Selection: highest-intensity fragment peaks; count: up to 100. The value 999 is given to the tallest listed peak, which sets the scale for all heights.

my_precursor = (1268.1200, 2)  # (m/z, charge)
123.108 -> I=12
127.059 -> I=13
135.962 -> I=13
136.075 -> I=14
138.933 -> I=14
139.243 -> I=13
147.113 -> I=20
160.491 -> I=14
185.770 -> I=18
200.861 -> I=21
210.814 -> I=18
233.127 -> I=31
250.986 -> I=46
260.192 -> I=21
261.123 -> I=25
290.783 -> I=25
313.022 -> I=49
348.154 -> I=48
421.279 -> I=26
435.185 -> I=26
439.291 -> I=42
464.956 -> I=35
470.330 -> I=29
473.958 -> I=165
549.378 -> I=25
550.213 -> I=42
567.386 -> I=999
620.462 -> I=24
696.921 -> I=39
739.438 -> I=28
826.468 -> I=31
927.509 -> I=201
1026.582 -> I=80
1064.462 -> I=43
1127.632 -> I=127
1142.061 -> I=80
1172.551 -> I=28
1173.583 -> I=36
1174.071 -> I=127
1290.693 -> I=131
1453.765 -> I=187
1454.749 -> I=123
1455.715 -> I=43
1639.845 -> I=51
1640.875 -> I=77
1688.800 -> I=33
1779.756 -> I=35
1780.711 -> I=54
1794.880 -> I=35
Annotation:
147.113 y1
260.192 y2
470.330 y4
567.386 y5
739.438 y7
826.468 y8
927.509 y9
1026.582 y10
1127.632 y11
1290.693 y12
1453.765 y13
1639.845 y15
1173.583 y22^2
1064.462 b11-17
233.127 int. PY-28
261.123 int. PY
348.154 int. SPY
421.279 int. PPLL
435.185 int. SPYS
136.075 Imm-Y
Interpretation: TSPYSSNGTSVYYTVTSGDPPLLK at M+1
How sure: about even
Alternatives: TSPYSSN(+0.98)GTSVYYTVTSGDPPLLK, less likely
Either deamidation, or the instrument picked a heavier isotope.

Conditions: This sample is of Homo sapiens origin. Enzyme: trypsin. Fragmentation | HCD.